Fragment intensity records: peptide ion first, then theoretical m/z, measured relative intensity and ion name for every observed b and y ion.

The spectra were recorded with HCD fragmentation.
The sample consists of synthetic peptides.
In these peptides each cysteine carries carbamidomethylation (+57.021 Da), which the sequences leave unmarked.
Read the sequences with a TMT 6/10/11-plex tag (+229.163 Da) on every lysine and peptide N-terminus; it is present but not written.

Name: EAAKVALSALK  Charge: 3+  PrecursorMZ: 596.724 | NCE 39
359.21:28.0 [b1]
376.28:46.0 [y1]
416.28:3.0 [y6²⁺]
429.78:38.0 [b4²⁺]
465.81:8.0 [y7²⁺]
479.31:53.0 [b5²⁺]
489.36:31.0 [y2]
501.29:9.0 [b3]
514.83:100.0 [b6²⁺]
560.40:25.0 [y3]
571.37:56.0 [b7²⁺]
614.89:47.0 [b8²⁺]
644.44:9.0 [y8²⁺]
647.43:58.0 [y4]
650.41:39.0 [b9²⁺]
679.96:13.0 [y9²⁺]
706.95:19.0 [b10²⁺]
715.48:32.0 [y10²⁺]
760.51:25.0 [y5]
831.55:28.0 [y6]
858.54:3.0 [b4]
930.62:10.0 [y7]
957.61:4.0 [b5]
1028.65:4.0 [b6]
1141.73:2.0 [b7]
1228.77:2.0 [b8]

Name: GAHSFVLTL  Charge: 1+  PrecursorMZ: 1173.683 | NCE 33
287.19:5.0 [b1]
358.23:35.0 [b2]
495.29:55.0 [b3]
582.32:67.0 [b4]
729.39:95.0 [b5]
816.46:7.0 [y7]
828.46:100.0 [b6]
941.54:58.0 [b7]
1042.59:41.0 [b8]

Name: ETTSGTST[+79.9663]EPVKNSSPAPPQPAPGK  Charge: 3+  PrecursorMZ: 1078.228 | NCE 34
265.68:4.0 [y3²⁺]
359.21:19.0 [b1]
376.28:22.0 [y1]
460.26:8.0 [b2]
462.28:3.0 [y7²⁺]
510.81:71.0 [y8²⁺]
530.35:100.0 [y3]
594.85:4.0 [y10²⁺]
601.39:5.0 [y4]
648.34:3.0 [b4]
698.44:82.0 [y5]
826.50:4.0 [y6]
878.94:5.0 [b12²⁺]
917.53:11.0 [y14²⁺]
923.55:17.0 [y7]
935.96:4.0 [b13²⁺]
1015.59:18.0 [y16²⁺]
1020.60:84.0 [y8]
1091.64:3.0 [y9]
1107.04:14.0 [b17²⁺]
1188.69:16.0 [y10]
1203.50:3.0 [b9]
1268.12:5.0 [b20²⁺]
1275.73:6.0 [y11]
1293.17:4.0 [y21²⁺]
1387.21:7.0 [y23²⁺]

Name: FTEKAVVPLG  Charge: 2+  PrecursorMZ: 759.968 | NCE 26
286.18:17.0 [y3]
377.24:1.0 [b1]
385.24:3.0 [y4]
518.32:4.0 [b5²⁺]
567.85:24.0 [b6²⁺]
607.33:1.0 [b3]
617.38:100.0 [b7²⁺]
665.91:2.0 [b8²⁺]
722.45:9.0 [b9²⁺]
1134.69:3.0 [b6]
1233.76:9.0 [b7]

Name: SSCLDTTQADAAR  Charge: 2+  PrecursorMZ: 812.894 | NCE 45
175.12:80.0 [y1]
246.16:10.0 [y2]
317.19:100.0 [y3]
404.23:14.0 [b2]
432.22:7.0 [y4]
503.26:6.0 [y5]
564.26:42.0 [b3]
631.32:4.0 [y6]
677.35:14.0 [b4]
732.36:5.0 [y7]
792.38:53.0 [b5]
833.41:24.0 [y8]
893.42:11.0 [b6]
948.44:5.0 [y9]
994.47:5.0 [b7]
1061.52:2.0 [y10]
1122.53:2.0 [b8]
1193.57:1.0 [b9]
1308.59:3.0 [b10]

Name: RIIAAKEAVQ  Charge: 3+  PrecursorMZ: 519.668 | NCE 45
147.08:100.0 [y1]
193.64:26.2 [b1²⁺]
246.14:14.8 [y2]
250.18:6.6 [b2²⁺]
306.72:8.2 [b3²⁺]
342.24:4.9 [b4²⁺]
377.76:8.2 [b5²⁺]
386.27:29.5 [b1]
499.36:6.6 [b2]
556.39:23.0 [b6²⁺]
620.91:100.0 [b7²⁺]
656.43:29.5 [b8²⁺]
683.48:13.1 [b4]
754.51:19.7 [b5]
803.48:1.6 [y5]
945.56:3.3 [y7]

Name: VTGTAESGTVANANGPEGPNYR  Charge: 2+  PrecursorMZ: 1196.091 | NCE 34
175.12:23.0 [y1]
329.24:76.0 [b1]
338.18:14.0 [y2]
430.29:36.0 [b2]
487.31:26.0 [b3]
549.28:16.0 [y4]
588.36:38.0 [b4]
606.30:100.0 [y5]
659.39:32.0 [b5]
788.44:53.0 [b6]
832.39:16.0 [y7]
875.47:29.0 [b7]
889.42:33.0 [y8]
981.45:12.0 [y20²⁺]
1003.46:20.0 [y9]
1033.54:32.0 [b9]
1074.50:19.0 [y10]
1132.60:23.0 [b10]
1188.54:22.0 [y11]
1203.64:25.0 [b11]
1259.58:43.0 [y12]
1317.68:17.0 [b12]
1358.64:10.0 [y13]
1388.72:12.0 [b13]
1502.76:10.0 [b14]
1516.71:21.0 [y15]
1603.75:17.0 [y16]